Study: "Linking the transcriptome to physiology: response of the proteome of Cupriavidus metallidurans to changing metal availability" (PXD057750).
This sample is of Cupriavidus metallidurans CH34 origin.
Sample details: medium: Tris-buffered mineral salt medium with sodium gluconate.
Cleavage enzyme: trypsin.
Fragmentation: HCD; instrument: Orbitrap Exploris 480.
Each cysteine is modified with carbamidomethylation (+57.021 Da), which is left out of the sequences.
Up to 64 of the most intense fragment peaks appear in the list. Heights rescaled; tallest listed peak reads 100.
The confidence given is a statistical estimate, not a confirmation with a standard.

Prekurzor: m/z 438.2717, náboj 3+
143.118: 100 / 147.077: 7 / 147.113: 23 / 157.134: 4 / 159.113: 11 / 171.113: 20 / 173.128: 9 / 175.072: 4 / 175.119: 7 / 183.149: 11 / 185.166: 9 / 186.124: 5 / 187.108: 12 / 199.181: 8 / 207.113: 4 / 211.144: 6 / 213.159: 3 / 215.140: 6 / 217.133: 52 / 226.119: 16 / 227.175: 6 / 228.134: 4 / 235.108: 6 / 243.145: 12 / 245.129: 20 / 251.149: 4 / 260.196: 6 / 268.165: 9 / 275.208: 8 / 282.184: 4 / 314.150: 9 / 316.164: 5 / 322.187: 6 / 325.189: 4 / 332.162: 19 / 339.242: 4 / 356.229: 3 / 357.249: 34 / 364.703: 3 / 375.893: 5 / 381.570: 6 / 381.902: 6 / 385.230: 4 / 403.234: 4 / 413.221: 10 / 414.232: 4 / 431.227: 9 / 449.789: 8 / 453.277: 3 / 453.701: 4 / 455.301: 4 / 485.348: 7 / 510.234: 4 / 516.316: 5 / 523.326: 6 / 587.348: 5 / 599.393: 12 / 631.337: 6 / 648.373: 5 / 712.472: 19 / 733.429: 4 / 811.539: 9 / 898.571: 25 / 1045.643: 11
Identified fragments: 147.113 [y1 +K], 260.196 [y2 +L], 357.249 [y3 +P], 485.348 [y4 +K], 599.393 [y5 +N], 712.472 [y6 +L], 811.539 [y7 +V], 898.571 [y8 +S], 449.789 [y8++], 1045.643 [y9 +F], 523.326 [y9++], 381.570 [y10+++ +P], 171.113 [b2 +GL], 268.165 [b3 +P], 143.118 [a2], 159.113 [internal-SV-CO], 183.149 [internal-LP-CO], 185.166 [internal-VL-CO], 187.108 [internal-SV], 207.113 [internal-FS-CO], 211.144 [internal-LP], 213.159 [internal-VL], 217.133 [internal-PF-CO], 228.134 [internal-LN], 235.108 [internal-FS], 243.145 [internal-NK], 245.129 [internal-PF], 314.150 [internal-PFS-H2O], 332.162 [internal-PFS], 356.229 [internal-LNK], 414.232 [internal-SVLN], 431.227 [internal-PFSV], 455.301 [internal-VLNK], 381.902 [y10+++ M+1]
Rank 1: GLPFSVLNKPLK - 0.99
Elemental formula: C63H105N15O15; Calculated mass: 1311.7915 Da; Error: +1.4 ppm; Share of listed intensity explained: 75%; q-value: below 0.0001; Source protein: DNA-directed RNA polymerase subunit beta' (rpoC, Q1LI21); Residues: 592-603; Taxon: Cupriavidus metallidurans; Neutral mass: 1311.793 Da; Order not shown by the fragments: G1-L2